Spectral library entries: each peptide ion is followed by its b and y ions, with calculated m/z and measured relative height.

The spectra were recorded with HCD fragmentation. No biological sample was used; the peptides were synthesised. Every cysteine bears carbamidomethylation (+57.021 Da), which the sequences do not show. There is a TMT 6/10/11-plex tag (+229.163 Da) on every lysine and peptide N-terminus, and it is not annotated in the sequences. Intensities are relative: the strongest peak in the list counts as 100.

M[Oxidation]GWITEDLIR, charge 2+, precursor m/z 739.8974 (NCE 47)
```
175.1190: 100 "y1"
401.2871: 66 "y3"
288.2030: 12 "y2"
516.3140: 12 "y4"
645.3566: 7 "y5"
1102.5891: 6 "y9"
434.2271: 3 "b2"
620.3064: 3 "b3"
746.4043: 3 "y6"
859.4883: 2 "y7"
377.2056: 1 "b1"
733.3904: 1 "b4"
1045.5676: 1 "y8"
```

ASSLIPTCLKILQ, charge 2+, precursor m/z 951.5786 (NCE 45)
```
475.2714: 100 "b3"
588.3555: 81 "b4"
701.4395: 36 "b5"
388.2393: 30 "b2"
301.2073: 25 "b1"
801.4785: 15 "y12 2+"
730.5024: 5 "y4"
1201.7177: 5 "y8"
765.4599: 3 "b10 2+"
899.5400: 3 "b7"
843.5865: 2 "y5"
1059.5706: 2 "b8"
260.1605: 1 "y2"
1003.6171: 1 "y6"
1104.6648: 1 "y7"
1172.6547: 1 "b9"
```

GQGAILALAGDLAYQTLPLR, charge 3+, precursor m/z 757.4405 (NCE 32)
```
840.5141: 100 "b7"
656.3929: 82 "b5"
890.5094: 69 "y7"
1246.6790: 66 "y11"
961.5466: 56 "y8"
769.4769: 45 "b6"
498.3398: 34 "y4"
1317.7162: 34 "y12"
599.3875: 27 "y5"
727.4461: 27 "y6"
953.5981: 24 "b8"
1196.6836: 24 "b11"
543.3088: 21 "b4"
1074.6306: 21 "y9"
1189.6576: 16 "y10"
175.1190: 15 "y1"
1024.6353: 15 "b9"
1380.8048: 15 "b13"
1309.7677: 6 "b12"
1430.8002: 6 "y13"
1081.6567: 5 "b10"
1543.8682: 5 "b14"
288.2030: 3 "y2"
472.2717: 3 "b3"
1501.8373: 3 "y14"
```

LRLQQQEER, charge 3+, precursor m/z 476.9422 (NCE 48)
```
175.1190: 100 "y1"
304.1616: 54 "y2"
343.2543: 35 "b1"
250.1813: 19 "b2 2+"
370.7527: 10 "b4 2+"
433.2041: 10 "y3"
434.7820: 8 "b5 2+"
561.2627: 7 "y4"
612.4395: 7 "b3"
689.3213: 5 "y5"
306.7234: 4 "b3 2+"
498.8112: 4 "b6 2+"
817.3799: 3 "y6"
930.4639: 3 "y7"
740.4980: 2 "b4"
868.5566: 2 "b5"
627.8538: 1 "b8 2+"
```